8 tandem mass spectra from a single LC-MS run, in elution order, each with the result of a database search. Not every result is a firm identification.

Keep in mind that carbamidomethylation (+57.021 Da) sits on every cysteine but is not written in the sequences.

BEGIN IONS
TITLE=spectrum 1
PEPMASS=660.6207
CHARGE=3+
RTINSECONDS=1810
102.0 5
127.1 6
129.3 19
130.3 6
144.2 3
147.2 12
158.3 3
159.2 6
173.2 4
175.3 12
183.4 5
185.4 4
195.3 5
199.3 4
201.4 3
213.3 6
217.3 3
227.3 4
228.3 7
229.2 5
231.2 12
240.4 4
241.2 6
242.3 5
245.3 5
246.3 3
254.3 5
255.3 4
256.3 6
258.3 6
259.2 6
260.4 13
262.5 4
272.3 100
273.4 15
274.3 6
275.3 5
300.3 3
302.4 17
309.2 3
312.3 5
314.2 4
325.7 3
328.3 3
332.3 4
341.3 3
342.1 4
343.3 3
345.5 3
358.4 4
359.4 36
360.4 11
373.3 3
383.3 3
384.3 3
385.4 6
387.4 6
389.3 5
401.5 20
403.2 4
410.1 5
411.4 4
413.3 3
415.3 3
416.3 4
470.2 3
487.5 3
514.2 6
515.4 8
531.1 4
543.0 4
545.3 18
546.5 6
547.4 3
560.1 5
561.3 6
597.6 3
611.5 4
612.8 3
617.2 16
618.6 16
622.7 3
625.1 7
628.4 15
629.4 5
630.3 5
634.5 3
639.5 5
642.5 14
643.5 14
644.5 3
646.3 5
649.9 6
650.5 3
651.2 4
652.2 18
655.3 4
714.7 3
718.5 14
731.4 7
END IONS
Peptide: EEADNSKEAEGTTTEDPR via the M+1 peak [good, 90%]; alternatively EEADN[Deamidated]SKEAEGTTTEDPR [speculative, 5%]
Ions assigned for the leading candidate: 175.3 (y1), 231.2 (a2), 272.3 (y2), 302.4 (a3), 387.4 (y3), 617.2 (y5), 628.4 (b6-H2O), 646.3 (b6), 718.5 (y6)

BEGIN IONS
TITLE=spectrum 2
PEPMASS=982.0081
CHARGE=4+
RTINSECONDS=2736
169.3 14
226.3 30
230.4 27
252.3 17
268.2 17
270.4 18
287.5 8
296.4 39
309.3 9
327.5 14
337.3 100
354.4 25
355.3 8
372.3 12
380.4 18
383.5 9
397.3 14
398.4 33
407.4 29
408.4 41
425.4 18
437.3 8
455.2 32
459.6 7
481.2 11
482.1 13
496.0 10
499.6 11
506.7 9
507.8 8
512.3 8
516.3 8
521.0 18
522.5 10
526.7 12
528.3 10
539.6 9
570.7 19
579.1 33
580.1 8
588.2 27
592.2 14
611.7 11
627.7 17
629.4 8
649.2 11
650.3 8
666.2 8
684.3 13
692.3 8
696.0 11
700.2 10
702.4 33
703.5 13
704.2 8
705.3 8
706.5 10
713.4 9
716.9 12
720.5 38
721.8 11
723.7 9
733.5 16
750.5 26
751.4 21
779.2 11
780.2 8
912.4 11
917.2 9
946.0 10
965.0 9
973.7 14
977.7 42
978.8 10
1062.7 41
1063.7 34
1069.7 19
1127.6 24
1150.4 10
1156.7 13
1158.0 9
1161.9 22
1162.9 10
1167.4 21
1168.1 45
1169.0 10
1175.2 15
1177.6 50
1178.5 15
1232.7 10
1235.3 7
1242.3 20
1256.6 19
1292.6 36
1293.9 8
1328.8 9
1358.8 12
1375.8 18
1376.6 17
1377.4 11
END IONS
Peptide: QPQAPPTPQQTPATQTQGLPTQAQATPQHQQQHLLK via the M+1 peak [speculative, 20%]; alternatively QPQAPPTPQQTPATQTQGLPTQAQATPQ[Deamidated]HQQQHLLK [speculative, 20%]; alternatively QPQAPPTPQQTPATQTQ[Deamidated]GLPTQAQATPQHQQQHLLK [speculative, 15%]; alternatively QPQAPPTPQQTPATQTQGLPTQAQATPQHQQ[Deamidated]QHLLK [speculative, 5%]
Ions assigned for the leading candidate: 226.3 (b2), 337.3 (b3-NH3), 354.4 (b3), 355.3 (b3 iso1), 407.4 (b4-H2O), 408.4 (b4-NH3), 425.4 (b4), 522.5 (b5), 720.5 (b7), 1062.7 (y19++), 1156.7 (b11-H2O), 1375.8 (y25++)

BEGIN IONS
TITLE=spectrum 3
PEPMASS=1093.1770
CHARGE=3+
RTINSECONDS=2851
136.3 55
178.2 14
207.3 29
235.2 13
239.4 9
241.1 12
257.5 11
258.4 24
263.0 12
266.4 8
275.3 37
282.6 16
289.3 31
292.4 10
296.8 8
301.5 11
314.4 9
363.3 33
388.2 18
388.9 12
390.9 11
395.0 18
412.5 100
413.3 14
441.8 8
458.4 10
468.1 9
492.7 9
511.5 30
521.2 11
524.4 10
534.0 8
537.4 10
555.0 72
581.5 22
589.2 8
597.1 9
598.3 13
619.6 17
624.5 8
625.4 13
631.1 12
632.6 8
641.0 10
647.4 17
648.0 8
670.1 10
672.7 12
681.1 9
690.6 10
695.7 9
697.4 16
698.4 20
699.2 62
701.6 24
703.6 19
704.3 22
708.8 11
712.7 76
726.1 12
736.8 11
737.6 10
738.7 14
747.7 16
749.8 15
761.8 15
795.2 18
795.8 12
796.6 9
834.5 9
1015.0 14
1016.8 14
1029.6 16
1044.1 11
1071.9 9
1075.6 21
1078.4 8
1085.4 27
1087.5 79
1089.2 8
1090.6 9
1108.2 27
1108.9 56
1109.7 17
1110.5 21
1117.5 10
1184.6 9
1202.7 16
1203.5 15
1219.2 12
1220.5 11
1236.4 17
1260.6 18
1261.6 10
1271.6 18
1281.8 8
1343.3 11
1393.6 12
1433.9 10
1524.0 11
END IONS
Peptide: AYQETSGHLESGYVISGTCQ[Deamidated]PSEGNLVHQK [fair, 70%]
Ions assigned: 136.3 (immonium Y), 235.2 (b2), 275.3 (y2), 363.3 (b3), 412.5 (y3), 511.5 (y4), 555.0 (y10++), 624.5 (y5), 631.1 (b12++), 712.7 (b13++), 738.7 (y6), 1087.5 (prec-H2O+++), 1108.9 (y10), 1109.7 (y10 iso1), 1202.7 (y22++), 1260.6 (b12), 1261.6 (b12 iso1), 1271.6 (y23++), 1343.3 (y25++), 1433.9 (b27++)

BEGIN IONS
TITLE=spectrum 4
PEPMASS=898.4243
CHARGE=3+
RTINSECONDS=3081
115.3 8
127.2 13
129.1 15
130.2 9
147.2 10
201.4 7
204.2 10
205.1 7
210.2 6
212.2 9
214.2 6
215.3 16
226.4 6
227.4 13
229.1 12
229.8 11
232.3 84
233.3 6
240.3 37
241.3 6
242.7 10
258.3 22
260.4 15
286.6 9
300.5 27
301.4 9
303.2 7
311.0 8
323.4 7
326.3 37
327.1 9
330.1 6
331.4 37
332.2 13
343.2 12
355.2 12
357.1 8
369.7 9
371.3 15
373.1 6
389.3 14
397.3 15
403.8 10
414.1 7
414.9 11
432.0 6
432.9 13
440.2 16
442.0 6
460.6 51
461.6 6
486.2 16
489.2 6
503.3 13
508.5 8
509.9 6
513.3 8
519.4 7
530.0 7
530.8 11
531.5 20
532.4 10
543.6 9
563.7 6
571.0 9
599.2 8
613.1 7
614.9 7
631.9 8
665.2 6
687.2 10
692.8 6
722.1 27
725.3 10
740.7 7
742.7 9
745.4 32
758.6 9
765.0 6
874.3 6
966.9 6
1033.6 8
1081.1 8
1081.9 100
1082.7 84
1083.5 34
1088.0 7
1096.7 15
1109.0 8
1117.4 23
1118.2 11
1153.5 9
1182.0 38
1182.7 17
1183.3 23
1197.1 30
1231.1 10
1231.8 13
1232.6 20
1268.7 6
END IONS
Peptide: ACVEAPGGN[Deamidated]PICSLHDQGAGGNGNVLK [speculative, 15%]; alternatively ACVEAPGGNPICSLHDQ[Deamidated]GAGGNGNVLK [speculative, 15%]; alternatively ACVEAPGGNPICSLHDQGAGGN[Deamidated]GNVLK [speculative, 10%]; alternatively ACVEAPGGNPICSLHDQGAGGNGNVLK via the M+1 peak [speculative, 10%]
Ions assigned for the leading candidate: 147.2 (y1), 204.2 (a2), 214.2 (b2-H2O), 232.3 (b2), 260.4 (y2), 331.4 (b3), 460.6 (b4 or y14+++), 531.5 (b5), 740.7 (y8-H2O), 758.6 (y8), 1033.6 (y21++), 1182.0 (y24++), 1231.8 (y25++)

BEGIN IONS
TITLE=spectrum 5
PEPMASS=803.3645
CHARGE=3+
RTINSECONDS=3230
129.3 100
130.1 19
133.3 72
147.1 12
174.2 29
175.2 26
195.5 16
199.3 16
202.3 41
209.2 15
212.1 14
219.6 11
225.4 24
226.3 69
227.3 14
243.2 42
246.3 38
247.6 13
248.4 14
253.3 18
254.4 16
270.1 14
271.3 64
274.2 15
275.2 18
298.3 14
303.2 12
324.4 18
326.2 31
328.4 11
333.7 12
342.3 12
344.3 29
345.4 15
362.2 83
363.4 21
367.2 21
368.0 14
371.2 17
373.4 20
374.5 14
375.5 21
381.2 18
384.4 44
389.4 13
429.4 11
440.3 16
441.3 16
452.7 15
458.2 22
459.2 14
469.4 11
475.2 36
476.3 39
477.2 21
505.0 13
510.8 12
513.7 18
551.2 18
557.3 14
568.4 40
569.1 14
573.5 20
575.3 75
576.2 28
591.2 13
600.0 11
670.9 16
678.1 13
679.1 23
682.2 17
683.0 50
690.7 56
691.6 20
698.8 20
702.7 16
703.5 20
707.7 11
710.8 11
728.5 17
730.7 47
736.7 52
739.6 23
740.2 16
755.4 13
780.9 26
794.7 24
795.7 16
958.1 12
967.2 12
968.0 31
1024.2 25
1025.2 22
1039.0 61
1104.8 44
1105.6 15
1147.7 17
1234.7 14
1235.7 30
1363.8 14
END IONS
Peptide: NSCIVCNMGHSNTEIDVTSLR via the M+1 peak [fair, 70%]; alternatively NSCIVCNMGHSN[Deamidated]TEIDVTSLR [speculative, 10%]; alternatively NSCIVCN[Deamidated]MGHSNTEIDVTSLR [speculative, 5%]
Ions assigned for the leading candidate: 174.2 (a2), 202.3 (b2), 362.2 (b3), 363.4 (b3 iso1), 375.5 (y3), 475.2 (b4), 476.3 (y4), 557.3 (b5-NH3 or y5-H2O), 575.3 (y5), 576.2 (y5 iso1), 683.0 (y18+++), 690.7 (y6), 691.6 (y6 iso1), 967.2 (y17++), 1147.7 (y10), 1234.7 (y11)

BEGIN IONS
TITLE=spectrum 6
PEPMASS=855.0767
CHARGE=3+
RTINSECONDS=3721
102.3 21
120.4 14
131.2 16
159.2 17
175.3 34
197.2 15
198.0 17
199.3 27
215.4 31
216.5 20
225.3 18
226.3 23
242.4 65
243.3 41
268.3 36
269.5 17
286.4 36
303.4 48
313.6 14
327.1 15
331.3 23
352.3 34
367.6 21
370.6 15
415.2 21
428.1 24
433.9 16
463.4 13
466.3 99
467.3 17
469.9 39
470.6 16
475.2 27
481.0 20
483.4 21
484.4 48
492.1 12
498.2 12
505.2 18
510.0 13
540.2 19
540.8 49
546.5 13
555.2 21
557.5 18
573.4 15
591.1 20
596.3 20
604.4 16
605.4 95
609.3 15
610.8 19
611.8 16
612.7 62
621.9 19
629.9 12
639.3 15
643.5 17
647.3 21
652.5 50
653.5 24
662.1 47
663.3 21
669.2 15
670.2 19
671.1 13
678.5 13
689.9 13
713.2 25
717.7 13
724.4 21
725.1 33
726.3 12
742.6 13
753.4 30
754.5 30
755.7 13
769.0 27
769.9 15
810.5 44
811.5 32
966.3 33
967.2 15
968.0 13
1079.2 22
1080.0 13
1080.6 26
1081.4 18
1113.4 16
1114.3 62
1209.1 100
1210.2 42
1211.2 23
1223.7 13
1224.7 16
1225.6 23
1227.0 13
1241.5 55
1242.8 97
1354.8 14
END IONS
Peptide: TIHQEDELIEIQSDTGTWYQR via the M+1 peak [fair, 80%]; alternatively TIHQ[Deamidated]EDELIEIQSDTGTWYQR [speculative, 5%]
Ions assigned for the leading candidate: 159.2 (immonium W), 175.3 (y1), 197.2 (b2-H2O), 215.4 (b2), 303.4 (y2), 352.3 (b3), 463.4 (b4-NH3), 466.3 (y3), 467.3 (y3 iso1), 557.5 (y9++), 652.5 (y4), 653.5 (y4 iso1), 724.4 (b6), 742.6 (y12++), 753.4 (y5), 769.0 (b13++), 810.5 (y6), 1224.7 (y10-NH3), 1354.8 (y11)

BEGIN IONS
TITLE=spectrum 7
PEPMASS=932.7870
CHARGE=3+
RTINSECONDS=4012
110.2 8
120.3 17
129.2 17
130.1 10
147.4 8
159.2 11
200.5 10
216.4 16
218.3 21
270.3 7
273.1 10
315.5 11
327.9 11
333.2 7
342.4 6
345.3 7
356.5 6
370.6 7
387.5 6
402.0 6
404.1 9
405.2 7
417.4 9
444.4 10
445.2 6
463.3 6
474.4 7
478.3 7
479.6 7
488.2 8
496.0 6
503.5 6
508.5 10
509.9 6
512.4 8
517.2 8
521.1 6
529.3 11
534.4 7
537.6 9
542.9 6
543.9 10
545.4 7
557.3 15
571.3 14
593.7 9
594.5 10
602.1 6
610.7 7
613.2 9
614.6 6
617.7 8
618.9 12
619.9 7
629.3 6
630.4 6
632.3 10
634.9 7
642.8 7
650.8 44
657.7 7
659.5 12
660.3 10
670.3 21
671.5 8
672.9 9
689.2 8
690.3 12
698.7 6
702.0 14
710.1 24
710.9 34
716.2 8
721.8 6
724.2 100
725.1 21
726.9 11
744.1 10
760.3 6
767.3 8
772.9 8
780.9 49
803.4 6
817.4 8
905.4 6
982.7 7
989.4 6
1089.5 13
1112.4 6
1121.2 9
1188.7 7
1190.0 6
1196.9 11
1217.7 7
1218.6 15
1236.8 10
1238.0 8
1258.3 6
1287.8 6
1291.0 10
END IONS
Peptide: SGAFGHLFRPDN[Deamidated]FIFGQSGAGNNWAK [fair, 70%]; alternatively SGAFGHLFRPDNFIFGQSGAGNNWAK via the M+1 peak [speculative, 15%]
Ions assigned for the leading candidate: 110.2 (immonium H), 120.3 (immonium F), 129.2 (y1-H2O), 147.4 (y1), 159.2 (immonium W), 218.3 (y2), 404.1 (y3), 545.4 (y11++), 557.3 (b6), 593.7 (b11++), 618.9 (y12++), 632.3 (y5), 650.8 (b12++), 670.3 (b7), 689.2 (y6), 710.1 (y19+++), 724.2 (b13++), 760.3 (y7), 780.9 (b14++), 1089.5 (y11), 1217.7 (y22++), 1218.6 (y12-H2O), 1236.8 (y12), 1238.0 (y12 iso1)

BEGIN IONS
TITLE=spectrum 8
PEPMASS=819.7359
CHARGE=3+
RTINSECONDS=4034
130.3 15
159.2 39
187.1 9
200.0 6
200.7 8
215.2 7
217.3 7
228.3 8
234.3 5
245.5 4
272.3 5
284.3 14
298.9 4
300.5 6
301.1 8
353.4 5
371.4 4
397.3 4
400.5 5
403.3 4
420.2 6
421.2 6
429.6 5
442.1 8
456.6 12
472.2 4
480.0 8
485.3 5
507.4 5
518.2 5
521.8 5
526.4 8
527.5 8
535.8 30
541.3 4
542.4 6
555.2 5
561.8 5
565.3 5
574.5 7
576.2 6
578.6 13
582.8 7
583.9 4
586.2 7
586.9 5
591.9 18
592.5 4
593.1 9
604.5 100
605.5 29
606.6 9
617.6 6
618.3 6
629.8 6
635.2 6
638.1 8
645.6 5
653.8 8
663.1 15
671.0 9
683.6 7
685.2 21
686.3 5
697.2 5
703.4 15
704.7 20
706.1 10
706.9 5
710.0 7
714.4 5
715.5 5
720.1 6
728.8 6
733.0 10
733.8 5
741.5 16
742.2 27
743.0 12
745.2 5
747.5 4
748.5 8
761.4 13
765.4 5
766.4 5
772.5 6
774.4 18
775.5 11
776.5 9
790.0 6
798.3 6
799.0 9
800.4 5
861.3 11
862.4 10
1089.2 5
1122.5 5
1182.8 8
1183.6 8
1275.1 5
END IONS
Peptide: TGPFAEHSN[Deamidated]QLWNISAVPSWSK [tentative, 40%]; alternatively TGPFAEHSNQ[Deamidated]LWNISAVPSWSK [speculative, 25%]; alternatively TGPFAEHSNQLWN[Deamidated]ISAVPSWSK [speculative, 5%]
Ions assigned for the leading candidate: 420.2 (y3), 507.4 (y4), 535.8 (b10++), 592.5 (b11++), 604.5 (y5), 605.5 (y5 iso1), 638.1 (y11++), 703.4 (y6), 742.2 (b13++), 774.4 (y7), 775.5 (y7 iso1), 799.0 (b14++), 861.3 (y8), 1183.6 (b11)

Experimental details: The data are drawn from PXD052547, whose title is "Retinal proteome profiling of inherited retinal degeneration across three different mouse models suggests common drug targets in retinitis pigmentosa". Sample organism: Mus musculus. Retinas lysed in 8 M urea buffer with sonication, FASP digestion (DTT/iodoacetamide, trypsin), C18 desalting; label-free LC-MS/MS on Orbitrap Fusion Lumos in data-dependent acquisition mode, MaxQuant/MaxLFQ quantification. Experimental condition: material: retina; genotype: RhoP23H/WT heterozygous; health: retinitis pigmentosa model (autosomal dominant). Protease for the digest: trypsin. The instrument in this experiment was Orbitrap Fusion Lumos; ions were fragmented by HCD. MS2 resolution: low (0.5 m/z tolerance).